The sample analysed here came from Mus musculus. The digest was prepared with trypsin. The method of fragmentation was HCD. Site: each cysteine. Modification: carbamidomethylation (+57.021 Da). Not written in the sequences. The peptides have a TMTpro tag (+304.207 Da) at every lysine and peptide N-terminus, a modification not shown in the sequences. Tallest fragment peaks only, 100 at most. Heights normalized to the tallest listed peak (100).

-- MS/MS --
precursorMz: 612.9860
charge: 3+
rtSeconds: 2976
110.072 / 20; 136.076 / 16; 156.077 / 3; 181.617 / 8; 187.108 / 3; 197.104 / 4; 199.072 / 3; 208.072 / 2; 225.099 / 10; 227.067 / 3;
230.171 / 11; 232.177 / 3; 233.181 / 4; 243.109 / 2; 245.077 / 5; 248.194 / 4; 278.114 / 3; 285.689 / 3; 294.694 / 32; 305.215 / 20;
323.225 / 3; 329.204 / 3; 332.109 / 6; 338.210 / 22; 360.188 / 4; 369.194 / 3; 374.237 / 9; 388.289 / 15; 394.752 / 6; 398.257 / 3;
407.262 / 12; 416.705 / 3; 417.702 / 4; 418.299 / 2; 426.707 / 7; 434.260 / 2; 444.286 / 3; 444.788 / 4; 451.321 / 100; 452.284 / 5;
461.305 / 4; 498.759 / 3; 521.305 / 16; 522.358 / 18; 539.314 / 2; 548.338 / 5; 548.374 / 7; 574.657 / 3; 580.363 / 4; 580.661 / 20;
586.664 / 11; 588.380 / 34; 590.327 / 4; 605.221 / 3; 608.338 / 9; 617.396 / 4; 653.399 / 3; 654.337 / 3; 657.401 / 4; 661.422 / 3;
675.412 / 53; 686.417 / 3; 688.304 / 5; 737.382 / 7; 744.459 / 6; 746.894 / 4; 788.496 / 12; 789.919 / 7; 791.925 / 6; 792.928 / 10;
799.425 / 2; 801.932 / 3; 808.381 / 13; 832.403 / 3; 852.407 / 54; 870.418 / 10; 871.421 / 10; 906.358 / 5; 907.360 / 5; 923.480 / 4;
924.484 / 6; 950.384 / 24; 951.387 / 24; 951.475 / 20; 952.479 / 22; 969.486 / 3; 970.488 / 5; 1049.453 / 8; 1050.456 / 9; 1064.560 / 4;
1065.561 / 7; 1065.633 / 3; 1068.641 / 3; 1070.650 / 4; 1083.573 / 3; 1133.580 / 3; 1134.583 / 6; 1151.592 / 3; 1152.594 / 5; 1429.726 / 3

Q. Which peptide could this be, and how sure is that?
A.
1. S[Phospho]FSEDVISHK [0.85]
2. SFS[Phospho]EDVISHK [0.10]
Positional isomers that this scan does not fully resolve.

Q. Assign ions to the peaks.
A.
y1: 451.321
y2: 588.380
y2++: 294.694
y3: 675.412
y3++: 338.210
y4: 788.496
y4++: 394.752
y5++: 444.286
b5: 950.384
b6: 1049.453
y3-H2O: 657.401
y3-H2O++: 329.204
b2-H3PO4: 521.305
b3-H3PO4: 608.338
b3-H2O: 688.304
b4-H3PO4: 737.382
b5-H3PO4: 852.407
b6-H3PO4: 951.475
b7-H3PO4: 1064.560
b8-H3PO4: 1151.592
internal SH-CO: 197.104
internal SH: 225.099
internal ED-H2O: 227.067
internal ED: 245.077
internal SED: 332.109
H immonium: 110.072
cleaved tag: 305.215
b5 isotope: 951.387
b6-H3PO4 isotope: 952.479
b6 isotope: 1050.456